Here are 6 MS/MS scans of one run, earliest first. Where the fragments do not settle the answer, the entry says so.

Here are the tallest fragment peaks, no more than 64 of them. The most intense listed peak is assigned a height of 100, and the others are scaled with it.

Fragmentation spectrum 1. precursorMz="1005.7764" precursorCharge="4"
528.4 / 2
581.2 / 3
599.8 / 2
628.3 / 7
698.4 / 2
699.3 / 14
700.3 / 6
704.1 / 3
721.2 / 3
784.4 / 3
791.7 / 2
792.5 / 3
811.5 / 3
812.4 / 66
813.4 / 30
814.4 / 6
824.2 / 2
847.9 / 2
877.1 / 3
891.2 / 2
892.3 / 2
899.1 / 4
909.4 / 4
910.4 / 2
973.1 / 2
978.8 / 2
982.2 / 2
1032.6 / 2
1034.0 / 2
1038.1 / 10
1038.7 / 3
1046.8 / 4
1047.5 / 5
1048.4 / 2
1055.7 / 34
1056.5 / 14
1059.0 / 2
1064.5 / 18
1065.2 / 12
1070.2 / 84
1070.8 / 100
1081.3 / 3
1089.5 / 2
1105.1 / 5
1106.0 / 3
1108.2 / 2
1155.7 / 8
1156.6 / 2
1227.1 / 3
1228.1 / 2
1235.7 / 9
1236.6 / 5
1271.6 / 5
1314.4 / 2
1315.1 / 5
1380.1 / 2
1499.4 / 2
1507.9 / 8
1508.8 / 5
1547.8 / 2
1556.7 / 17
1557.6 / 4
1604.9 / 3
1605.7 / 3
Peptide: [TMT6plex]-AIVDALPPPC[Carbamidomethyl]ESAC[Carbamidomethyl]TVPTDVDK[TMT6plex]WFHHQK[TMT6plex]N - 99%
Annotated peaks:
528.4 / 2 "n/a"
581.2 / 3 "n/a"
599.8 / 2 "n/a"
628.3 / 7 "b4"
698.4 / 2 "n/a"
699.3 / 14 "b5"
700.3 / 6 "b5 isotope"
704.1 / 3 "n/a"
721.2 / 3 "n/a"
784.4 / 3 "n/a"
791.7 / 2 "n/a"
792.5 / 3 "n/a"
811.5 / 3 "n/a"
812.4 / 66 "b6"
813.4 / 30 "b6 isotope"
814.4 / 6 "n/a"
824.2 / 2 "n/a"
847.9 / 2 "n/a"
877.1 / 3 "n/a"
891.2 / 2 "n/a"
892.3 / 2 "n/a"
899.1 / 4 "n/a"
909.4 / 4 "b7"
910.4 / 2 "b7 isotope"
973.1 / 2 "n/a"
978.8 / 2 "n/a"
982.2 / 2 "n/a"
1032.6 / 2 "n/a"
1034.0 / 2 "n/a"
1038.1 / 10 "y22³⁺"
1038.7 / 3 "n/a"
1046.8 / 4 "n/a"
1047.5 / 5 "n/a"
1048.4 / 2 "n/a"
1055.7 / 34 "n/a"
1056.5 / 14 "n/a"
1059.0 / 2 "n/a"
1064.5 / 18 "y23-H2O³⁺ or y23-NH3³⁺"
1065.2 / 12 "n/a"
1070.2 / 84 "y23³⁺"
1070.8 / 100 "n/a"
1081.3 / 3 "n/a"
1089.5 / 2 "n/a"
1105.1 / 5 "y14²⁺"
1106.0 / 3 "n/a"
1108.2 / 2 "n/a"
1155.7 / 8 "y15²⁺"
1156.6 / 2 "n/a"
1227.1 / 3 "n/a"
1228.1 / 2 "n/a"
1235.7 / 9 "y16²⁺"
1236.6 / 5 "n/a"
1271.6 / 5 "n/a"
1314.4 / 2 "n/a"
1315.1 / 5 "n/a"
1380.1 / 2 "n/a"
1499.4 / 2 "n/a"
1507.9 / 8 "y21²⁺"
1508.8 / 5 "n/a"
1547.8 / 2 "n/a"
1556.7 / 17 "y22²⁺"
1557.6 / 4 "n/a"
1604.9 / 3 "y23²⁺"
1605.7 / 3 "n/a"

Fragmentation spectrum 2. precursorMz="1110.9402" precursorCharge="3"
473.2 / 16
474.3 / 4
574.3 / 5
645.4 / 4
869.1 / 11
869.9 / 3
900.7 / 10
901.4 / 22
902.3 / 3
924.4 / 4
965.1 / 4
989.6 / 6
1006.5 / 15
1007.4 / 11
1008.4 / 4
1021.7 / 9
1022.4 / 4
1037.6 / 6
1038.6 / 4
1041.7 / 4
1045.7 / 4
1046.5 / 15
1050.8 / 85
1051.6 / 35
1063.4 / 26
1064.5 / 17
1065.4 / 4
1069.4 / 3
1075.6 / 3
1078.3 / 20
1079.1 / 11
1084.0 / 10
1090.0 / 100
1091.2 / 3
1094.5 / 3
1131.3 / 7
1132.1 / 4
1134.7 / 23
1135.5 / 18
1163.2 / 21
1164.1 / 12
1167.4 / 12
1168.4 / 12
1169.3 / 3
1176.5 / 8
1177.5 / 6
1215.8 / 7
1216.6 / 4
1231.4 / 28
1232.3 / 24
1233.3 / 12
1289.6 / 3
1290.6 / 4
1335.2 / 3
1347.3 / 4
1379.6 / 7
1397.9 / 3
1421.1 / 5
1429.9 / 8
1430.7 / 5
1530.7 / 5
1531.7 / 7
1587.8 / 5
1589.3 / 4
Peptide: [TMT6plex]-DFM[Oxidation]YVSQDPK[TMT6plex]DQLLLGPTYATPK[TMT6plex] - 99%
Annotated peaks:
473.2 / 16 "y2"
474.3 / 4 "n/a"
574.3 / 5 "y3"
645.4 / 4 "y4"
869.1 / 11 "n/a"
869.9 / 3 "n/a"
900.7 / 10 "b11²⁺"
901.4 / 22 "b5"
902.3 / 3 "b5 isotope"
924.4 / 4 "n/a"
965.1 / 4 "b12²⁺"
989.6 / 6 "n/a"
1006.5 / 15 "y7"
1007.4 / 11 "y7 isotope"
1008.4 / 4 "n/a"
1021.7 / 9 "b13²⁺"
1022.4 / 4 "n/a"
1037.6 / 6 "n/a"
1038.6 / 4 "n/a"
1041.7 / 4 "n/a"
1045.7 / 4 "n/a"
1046.5 / 15 "y8-NH3"
1050.8 / 85 "y15²⁺"
1051.6 / 35 "n/a"
1063.4 / 26 "y8"
1064.5 / 17 "y8 isotope"
1065.4 / 4 "n/a"
1069.4 / 3 "n/a"
1075.6 / 3 "n/a"
1078.3 / 20 "b14²⁺"
1079.1 / 11 "n/a"
1084.0 / 10 "n/a"
1090.0 / 100 "n/a"
1091.2 / 3 "n/a"
1094.5 / 3 "n/a"
1131.3 / 7 "n/a"
1132.1 / 4 "n/a"
1134.7 / 23 "b15²⁺"
1135.5 / 18 "n/a"
1163.2 / 21 "b16²⁺ or y17-H2O²⁺"
1164.1 / 12 "n/a"
1167.4 / 12 "n/a"
1168.4 / 12 "n/a"
1169.3 / 3 "n/a"
1176.5 / 8 "y9"
1177.5 / 6 "y9 isotope"
1215.8 / 7 "y18²⁺"
1216.6 / 4 "n/a"
1231.4 / 28 "b8"
1232.3 / 24 "b8 isotope"
1233.3 / 12 "n/a"
1289.6 / 3 "y10"
1290.6 / 4 "n/a"
1335.2 / 3 "n/a"
1347.3 / 4 "n/a"
1379.6 / 7 "n/a"
1397.9 / 3 "n/a"
1421.1 / 5 "n/a"
1429.9 / 8 "n/a"
1430.7 / 5 "n/a"
1530.7 / 5 "y12"
1531.7 / 7 "n/a"
1587.8 / 5 "n/a"
1589.3 / 4 "n/a"

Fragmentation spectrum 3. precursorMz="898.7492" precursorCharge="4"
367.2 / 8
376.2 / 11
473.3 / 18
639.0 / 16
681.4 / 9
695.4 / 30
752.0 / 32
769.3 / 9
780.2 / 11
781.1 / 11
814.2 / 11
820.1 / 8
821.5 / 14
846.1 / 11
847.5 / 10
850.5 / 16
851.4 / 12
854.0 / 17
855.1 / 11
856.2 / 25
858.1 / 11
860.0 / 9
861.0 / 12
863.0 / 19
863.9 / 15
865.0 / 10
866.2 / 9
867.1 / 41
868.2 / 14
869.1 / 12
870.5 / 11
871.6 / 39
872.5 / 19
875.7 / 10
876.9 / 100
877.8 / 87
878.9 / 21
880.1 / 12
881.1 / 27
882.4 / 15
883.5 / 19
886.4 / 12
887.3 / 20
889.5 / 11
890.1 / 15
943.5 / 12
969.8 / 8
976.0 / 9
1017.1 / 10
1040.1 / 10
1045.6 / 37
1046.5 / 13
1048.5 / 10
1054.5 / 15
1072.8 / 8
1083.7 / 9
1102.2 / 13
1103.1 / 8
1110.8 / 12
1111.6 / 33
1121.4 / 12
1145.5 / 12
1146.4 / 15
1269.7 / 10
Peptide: [TMT6plex]-DK[TMT6plex]PSVFSGLLGFEDNFSSMNLDK[TMT6plex]K[TMT6plex] - 90%
Annotated peaks:
367.2 / 8 "y2²⁺"
376.2 / 11 "y1"
473.3 / 18 "n/a"
639.0 / 16 "b8²⁺"
681.4 / 9 "n/a"
695.4 / 30 "b9²⁺"
752.0 / 32 "b10²⁺"
769.3 / 9 "n/a"
780.2 / 11 "n/a"
781.1 / 11 "n/a"
814.2 / 11 "n/a"
820.1 / 8 "n/a"
821.5 / 14 "n/a"
846.1 / 11 "n/a"
847.5 / 10 "n/a"
850.5 / 16 "n/a"
851.4 / 12 "n/a"
854.0 / 17 "b12²⁺"
855.1 / 11 "n/a"
856.2 / 25 "n/a"
858.1 / 11 "n/a"
860.0 / 9 "n/a"
861.0 / 12 "n/a"
863.0 / 19 "n/a"
863.9 / 15 "n/a"
865.0 / 10 "n/a"
866.2 / 9 "n/a"
867.1 / 41 "n/a"
868.2 / 14 "n/a"
869.1 / 12 "n/a"
870.5 / 11 "n/a"
871.6 / 39 "n/a"
872.5 / 19 "n/a"
875.7 / 10 "n/a"
876.9 / 100 "n/a"
877.8 / 87 "n/a"
878.9 / 21 "n/a"
880.1 / 12 "n/a"
881.1 / 27 "n/a"
882.4 / 15 "n/a"
883.5 / 19 "n/a"
886.4 / 12 "b4"
887.3 / 20 "n/a"
889.5 / 11 "n/a"
890.1 / 15 "n/a"
943.5 / 12 "n/a"
969.8 / 8 "n/a"
976.0 / 9 "b14²⁺"
1017.1 / 10 "y13²⁺"
1040.1 / 10 "n/a"
1045.6 / 37 "y14²⁺"
1046.5 / 13 "n/a"
1048.5 / 10 "n/a"
1054.5 / 15 "n/a"
1072.8 / 8 "n/a"
1083.7 / 9 "n/a"
1102.2 / 13 "y15²⁺"
1103.1 / 8 "n/a"
1110.8 / 12 "n/a"
1111.6 / 33 "n/a"
1121.4 / 12 "n/a"
1145.5 / 12 "n/a"
1146.4 / 15 "n/a"
1269.7 / 10 "n/a"

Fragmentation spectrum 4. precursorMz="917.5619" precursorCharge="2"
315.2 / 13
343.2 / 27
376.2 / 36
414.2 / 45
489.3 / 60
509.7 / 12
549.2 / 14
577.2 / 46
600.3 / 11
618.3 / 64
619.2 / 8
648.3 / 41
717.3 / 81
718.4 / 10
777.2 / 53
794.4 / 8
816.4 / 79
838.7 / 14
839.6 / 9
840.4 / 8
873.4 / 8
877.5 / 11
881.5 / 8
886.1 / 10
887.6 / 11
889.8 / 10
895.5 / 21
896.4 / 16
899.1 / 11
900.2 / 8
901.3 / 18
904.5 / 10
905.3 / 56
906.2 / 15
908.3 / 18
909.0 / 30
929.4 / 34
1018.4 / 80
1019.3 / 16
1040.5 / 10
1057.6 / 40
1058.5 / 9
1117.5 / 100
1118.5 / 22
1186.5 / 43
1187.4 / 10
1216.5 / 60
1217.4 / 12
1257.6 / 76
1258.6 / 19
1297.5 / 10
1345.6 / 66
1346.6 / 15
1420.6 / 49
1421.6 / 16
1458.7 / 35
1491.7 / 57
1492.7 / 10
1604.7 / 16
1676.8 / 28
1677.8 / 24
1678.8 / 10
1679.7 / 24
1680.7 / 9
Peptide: [TMT6plex]-LAYAEQLVVELK[TMT6plex] - 99%
Annotated peaks:
315.2 / 13 "a1"
343.2 / 27 "b1"
376.2 / 36 "y1"
414.2 / 45 "b2"
489.3 / 60 "y2"
509.7 / 12 "n/a"
549.2 / 14 "a3"
577.2 / 46 "b3"
600.3 / 11 "y3-H2O"
618.3 / 64 "y3"
619.2 / 8 "y3 isotope"
648.3 / 41 "b4"
717.3 / 81 "y4"
718.4 / 10 "y4 isotope"
777.2 / 53 "b5"
794.4 / 8 "n/a"
816.4 / 79 "y5"
838.7 / 14 "n/a"
839.6 / 9 "n/a"
840.4 / 8 "n/a"
873.4 / 8 "n/a"
877.5 / 11 "n/a"
881.5 / 8 "n/a"
886.1 / 10 "n/a"
887.6 / 11 "n/a"
889.8 / 10 "n/a"
895.5 / 21 "n/a"
896.4 / 16 "n/a"
899.1 / 11 "n/a"
900.2 / 8 "n/a"
901.3 / 18 "n/a"
904.5 / 10 "n/a"
905.3 / 56 "b6"
906.2 / 15 "b6 isotope"
908.3 / 18 "prec-H2O²⁺"
909.0 / 30 "n/a"
929.4 / 34 "y6"
1018.4 / 80 "b7"
1019.3 / 16 "b7 isotope"
1040.5 / 10 "y7-NH3"
1057.6 / 40 "y7"
1058.5 / 9 "y7 isotope"
1117.5 / 100 "b8"
1118.5 / 22 "b8 isotope"
1186.5 / 43 "y8"
1187.4 / 10 "y8 isotope"
1216.5 / 60 "b9"
1217.4 / 12 "b9 isotope"
1257.6 / 76 "y9"
1258.6 / 19 "y9 isotope"
1297.5 / 10 "n/a"
1345.6 / 66 "b10"
1346.6 / 15 "b10 isotope"
1420.6 / 49 "y10"
1421.6 / 16 "y10 isotope"
1458.7 / 35 "b11"
1491.7 / 57 "y11"
1492.7 / 10 "y11 isotope"
1604.7 / 16 "n/a"
1676.8 / 28 "n/a"
1677.8 / 24 "n/a"
1678.8 / 10 "n/a"
1679.7 / 24 "n/a"
1680.7 / 9 "n/a"

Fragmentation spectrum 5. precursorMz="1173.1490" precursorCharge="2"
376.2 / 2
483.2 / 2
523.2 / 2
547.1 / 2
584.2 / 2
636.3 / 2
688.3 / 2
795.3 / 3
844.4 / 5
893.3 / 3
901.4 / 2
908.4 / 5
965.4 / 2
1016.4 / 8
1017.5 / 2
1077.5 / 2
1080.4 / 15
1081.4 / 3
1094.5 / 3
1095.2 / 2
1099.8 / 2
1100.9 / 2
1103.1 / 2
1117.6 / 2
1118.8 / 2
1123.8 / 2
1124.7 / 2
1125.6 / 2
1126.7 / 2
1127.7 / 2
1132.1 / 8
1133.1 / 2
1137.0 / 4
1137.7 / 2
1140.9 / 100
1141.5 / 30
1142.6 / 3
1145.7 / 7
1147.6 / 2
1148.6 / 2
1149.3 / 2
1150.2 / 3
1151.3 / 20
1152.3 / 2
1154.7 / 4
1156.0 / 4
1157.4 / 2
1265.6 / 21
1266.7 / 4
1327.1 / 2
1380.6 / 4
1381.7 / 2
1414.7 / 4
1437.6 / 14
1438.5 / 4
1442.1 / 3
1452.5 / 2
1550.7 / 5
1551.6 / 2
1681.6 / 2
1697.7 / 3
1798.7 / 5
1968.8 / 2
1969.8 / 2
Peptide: [TMT6plex]-HRLEDMEQALSPSVFK[TMT6plex] - 30%
Annotated peaks:
376.2 / 2 "n/a"
483.2 / 2 "n/a"
523.2 / 2 "n/a"
547.1 / 2 "n/a"
584.2 / 2 "n/a"
636.3 / 2 "b3"
688.3 / 2 "n/a"
795.3 / 3 "n/a"
844.4 / 5 "n/a"
893.3 / 3 "y6"
901.4 / 2 "n/a"
908.4 / 5 "n/a"
965.4 / 2 "n/a"
1016.4 / 8 "n/a"
1017.5 / 2 "n/a"
1077.5 / 2 "n/a"
1080.4 / 15 "n/a"
1081.4 / 3 "n/a"
1094.5 / 3 "n/a"
1095.2 / 2 "n/a"
1099.8 / 2 "n/a"
1100.9 / 2 "n/a"
1103.1 / 2 "n/a"
1117.6 / 2 "n/a"
1118.8 / 2 "n/a"
1123.8 / 2 "b7-NH3"
1124.7 / 2 "n/a"
1125.6 / 2 "n/a"
1126.7 / 2 "n/a"
1127.7 / 2 "n/a"
1132.1 / 8 "n/a"
1133.1 / 2 "n/a"
1137.0 / 4 "n/a"
1137.7 / 2 "n/a"
1140.9 / 100 "b7"
1141.5 / 30 "n/a"
1142.6 / 3 "n/a"
1145.7 / 7 "n/a"
1147.6 / 2 "n/a"
1148.6 / 2 "n/a"
1149.3 / 2 "n/a"
1150.2 / 3 "n/a"
1151.3 / 20 "n/a"
1152.3 / 2 "n/a"
1154.7 / 4 "n/a"
1156.0 / 4 "n/a"
1157.4 / 2 "n/a"
1265.6 / 21 "n/a"
1266.7 / 4 "n/a"
1327.1 / 2 "n/a"
1380.6 / 4 "n/a"
1381.7 / 2 "n/a"
1414.7 / 4 "n/a"
1437.6 / 14 "n/a"
1438.5 / 4 "n/a"
1442.1 / 3 "n/a"
1452.5 / 2 "n/a"
1550.7 / 5 "n/a"
1551.6 / 2 "n/a"
1681.6 / 2 "n/a"
1697.7 / 3 "n/a"
1798.7 / 5 "n/a"
1968.8 / 2 "n/a"
1969.8 / 2 "n/a"

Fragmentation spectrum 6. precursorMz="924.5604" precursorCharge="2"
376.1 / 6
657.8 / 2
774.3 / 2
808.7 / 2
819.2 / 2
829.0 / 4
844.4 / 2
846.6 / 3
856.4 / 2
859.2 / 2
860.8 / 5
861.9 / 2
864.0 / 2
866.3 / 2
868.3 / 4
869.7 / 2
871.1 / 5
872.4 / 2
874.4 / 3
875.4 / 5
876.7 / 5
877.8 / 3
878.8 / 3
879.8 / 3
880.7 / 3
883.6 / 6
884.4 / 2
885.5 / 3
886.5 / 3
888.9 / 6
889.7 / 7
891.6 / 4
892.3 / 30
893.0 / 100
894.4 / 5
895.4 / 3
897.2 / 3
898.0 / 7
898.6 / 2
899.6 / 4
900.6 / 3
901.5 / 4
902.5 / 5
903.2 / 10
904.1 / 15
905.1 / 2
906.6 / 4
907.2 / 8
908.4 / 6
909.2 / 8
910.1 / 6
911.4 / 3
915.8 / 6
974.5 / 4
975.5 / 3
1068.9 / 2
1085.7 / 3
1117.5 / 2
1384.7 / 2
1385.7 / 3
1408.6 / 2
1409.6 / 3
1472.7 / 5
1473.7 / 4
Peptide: [TMT6plex]-M[Oxidation]SPLSIVTALVDK[TMT6plex] - 50%
Annotated peaks:
376.1 / 6 "y1"
657.8 / 2 "n/a"
774.3 / 2 "y5"
808.7 / 2 "n/a"
819.2 / 2 "n/a"
829.0 / 4 "n/a"
844.4 / 2 "n/a"
846.6 / 3 "n/a"
856.4 / 2 "b6-H2O"
859.2 / 2 "n/a"
860.8 / 5 "n/a"
861.9 / 2 "n/a"
864.0 / 2 "n/a"
866.3 / 2 "n/a"
868.3 / 4 "n/a"
869.7 / 2 "n/a"
871.1 / 5 "n/a"
872.4 / 2 "n/a"
874.4 / 3 "b6"
875.4 / 5 "y6"
876.7 / 5 "n/a"
877.8 / 3 "n/a"
878.8 / 3 "n/a"
879.8 / 3 "n/a"
880.7 / 3 "n/a"
883.6 / 6 "n/a"
884.4 / 2 "n/a"
885.5 / 3 "n/a"
886.5 / 3 "n/a"
888.9 / 6 "n/a"
889.7 / 7 "n/a"
891.6 / 4 "n/a"
892.3 / 30 "n/a"
893.0 / 100 "n/a"
894.4 / 5 "n/a"
895.4 / 3 "n/a"
897.2 / 3 "n/a"
898.0 / 7 "n/a"
898.6 / 2 "n/a"
899.6 / 4 "n/a"
900.6 / 3 "n/a"
901.5 / 4 "n/a"
902.5 / 5 "n/a"
903.2 / 10 "n/a"
904.1 / 15 "n/a"
905.1 / 2 "n/a"
906.6 / 4 "n/a"
907.2 / 8 "n/a"
908.4 / 6 "n/a"
909.2 / 8 "n/a"
910.1 / 6 "n/a"
911.4 / 3 "n/a"
915.8 / 6 "n/a"
974.5 / 4 "y7"
975.5 / 3 "y7 isotope"
1068.9 / 2 "n/a"
1085.7 / 3 "n/a"
1117.5 / 2 "a9"
1384.7 / 2 "y11"
1385.7 / 3 "n/a"
1408.6 / 2 "n/a"
1409.6 / 3 "n/a"
1472.7 / 5 "b12"
1473.7 / 4 "b12 isotope"

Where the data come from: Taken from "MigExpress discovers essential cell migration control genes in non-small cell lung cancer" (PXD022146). Derived from Homo sapiens. Conditions of this sample: material: cultured cells (cell lysate); medium: RPMI with 10% FBS. Proteins were digested with trypsin. Measured on Orbitrap Fusion Lumos (CID). Expect fragment mass errors of up to 0.5 m/z.